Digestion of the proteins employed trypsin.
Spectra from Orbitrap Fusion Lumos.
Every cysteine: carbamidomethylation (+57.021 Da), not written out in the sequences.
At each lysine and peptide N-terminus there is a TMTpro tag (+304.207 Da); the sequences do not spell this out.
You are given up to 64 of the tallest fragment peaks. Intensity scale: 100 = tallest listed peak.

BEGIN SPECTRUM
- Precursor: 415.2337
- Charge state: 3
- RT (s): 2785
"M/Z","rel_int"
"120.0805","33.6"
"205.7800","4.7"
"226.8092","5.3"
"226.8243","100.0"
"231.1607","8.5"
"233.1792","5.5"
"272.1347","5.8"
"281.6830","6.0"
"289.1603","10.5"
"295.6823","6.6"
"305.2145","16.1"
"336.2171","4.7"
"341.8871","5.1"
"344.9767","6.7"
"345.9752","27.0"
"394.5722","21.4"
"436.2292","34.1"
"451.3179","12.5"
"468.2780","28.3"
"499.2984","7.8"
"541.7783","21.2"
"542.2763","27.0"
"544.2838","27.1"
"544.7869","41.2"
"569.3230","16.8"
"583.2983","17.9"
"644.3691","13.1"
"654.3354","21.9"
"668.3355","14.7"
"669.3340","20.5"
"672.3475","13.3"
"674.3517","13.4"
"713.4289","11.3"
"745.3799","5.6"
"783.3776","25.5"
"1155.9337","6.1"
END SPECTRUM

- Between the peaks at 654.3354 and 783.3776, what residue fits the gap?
  That is a gap of 129.0422, so it matches glutamate (E) (residue mass 129.0426).

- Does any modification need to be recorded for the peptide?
  No, nothing to report.

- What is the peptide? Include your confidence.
  REAFFGGR
Match confidence: confident

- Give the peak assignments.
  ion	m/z
y3	289.1603
y4	436.2292
y5	583.2983
y6	654.3354
y7	783.3776
b1²⁺	231.1607
b2²⁺	295.6823
y3-NH3	272.1347
b3-NH3	644.3691
F immonium	120.0805
whole tag	305.2145